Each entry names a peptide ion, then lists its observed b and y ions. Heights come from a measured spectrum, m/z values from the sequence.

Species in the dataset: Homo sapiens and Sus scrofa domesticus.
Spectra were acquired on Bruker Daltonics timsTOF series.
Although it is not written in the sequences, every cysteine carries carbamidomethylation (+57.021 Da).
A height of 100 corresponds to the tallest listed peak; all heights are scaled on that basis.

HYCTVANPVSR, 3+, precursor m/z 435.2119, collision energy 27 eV
229.640=65 = y4++
262.151=42 = y2
301.130=49 = b2
361.219=39 = y3
366.660=53 = b6++
458.272=84 = y4
461.160=70 = b3
502.253=5 = y9++
562.208=82 = b4
572.315=50 = y5
643.352=100 = y6
661.276=32 = b5
732.313=24 = b6
742.421=27 = y7
846.356=37 = b7

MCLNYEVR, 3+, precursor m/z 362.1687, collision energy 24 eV
274.187=72 = y2
292.078=100 = b2
403.230=69 = y3
405.162=69 = b3
566.293=54 = y4
680.336=76 = y5
793.420=38 = y6

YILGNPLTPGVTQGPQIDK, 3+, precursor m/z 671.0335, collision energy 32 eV
393.211=100 = y7++
561.303=45 = b5
570.306=69 = y11++
600.335=50 = y5
657.357=69 = y6
658.356=42 = b6
771.440=77 = b7
867.973=9 = y17++
886.463=79 = y8
1026.562=56 = b10
1139.605=61 = y11

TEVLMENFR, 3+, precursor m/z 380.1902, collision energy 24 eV
322.187=31 = y2
436.230=100 = y3
565.273=31 = y4
574.291=35 = b5
703.333=30 = b6
809.397=18 = y6

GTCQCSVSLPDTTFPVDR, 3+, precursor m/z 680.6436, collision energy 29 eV
389.214=31 = y3
418.219=62 = y7++
447.166=26 = b4
486.267=65 = y4
524.259=74 = y9++
580.801=51 = y10++
607.196=35 = b5
633.336=100 = y5
694.228=46 = b6
734.383=32 = y6
793.297=32 = b7
835.431=49 = y7
880.329=34 = b8
950.458=19 = y8
993.413=49 = b9
1047.510=31 = y9
1247.627=41 = y11

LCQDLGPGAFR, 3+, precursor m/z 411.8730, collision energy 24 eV
274.122=21 = b2
274.153=27 = y5++
302.664=40 = y6++
393.224=25 = y3
402.181=29 = b3
450.246=100 = y4
517.208=39 = b4
547.299=32 = y5
560.764=3 = y10++
604.320=54 = y6
630.292=17 = b5
687.313=21 = b6
717.404=12 = y7

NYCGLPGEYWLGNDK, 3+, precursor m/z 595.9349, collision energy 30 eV
278.114=51 = b2
366.687=84 = y6++
433.204=99 = y4
438.144=92 = b3
448.219=86 = y7++
495.166=59 = b4
546.288=97 = y5
589.777=77 = y10++
608.250=100 = b5
732.367=79 = y6
762.324=66 = b7
891.367=44 = b8
895.431=75 = y7
1024.473=20 = y8
1054.430=85 = b9
1178.548=73 = y10
1639.685=8 = b14

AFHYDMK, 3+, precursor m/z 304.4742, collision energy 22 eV
278.153=100 = y2
347.155=51 = y5++
356.172=31 = b3
393.180=31 = y3
420.689=43 = y6++
556.244=62 = y4
634.262=19 = b5
693.302=44 = y5

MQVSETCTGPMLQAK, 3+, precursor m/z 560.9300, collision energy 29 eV
359.175=96 = b3
446.207=55 = b4
676.297=90 = b6
744.407=56 = y7
775.371=100 = y14++
845.455=25 = y8

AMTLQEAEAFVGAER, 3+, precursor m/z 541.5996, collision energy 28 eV
304.133=40 = b3
432.220=100 = y4
531.289=70 = y5
545.275=23 = b5
674.318=29 = b6
678.357=30 = y6
745.355=15 = b7
749.394=58 = y7
874.398=35 = b8
878.437=17 = y8
945.435=51 = b9
1078.516=21 = y10
1092.503=26 = b10

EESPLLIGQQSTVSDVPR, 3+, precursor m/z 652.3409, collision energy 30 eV
371.240=88 = y3
486.267=79 = y4
556.261=64 = b5
573.299=60 = y5
643.839=69 = y12++
669.345=100 = b6
672.367=37 = y6
700.381=62 = y13++
773.415=9 = y7
782.429=54 = b7
839.451=56 = b8
860.447=93 = y8
967.509=57 = b9
988.506=29 = y9
1173.586=21 = y11
1182.600=67 = b11

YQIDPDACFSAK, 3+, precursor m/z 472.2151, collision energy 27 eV
292.129=100 = b2
305.182=33 = y3
405.213=39 = b3
452.250=57 = y4
520.240=56 = b4
612.281=58 = y5
617.293=57 = b5
683.318=48 = y6
732.320=8 = b6
798.345=75 = y7

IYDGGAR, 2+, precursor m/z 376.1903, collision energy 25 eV
303.178=25 = y3
360.199=55 = y4
475.226=88 = y5
577.262=21 = b6
638.289=100 = y6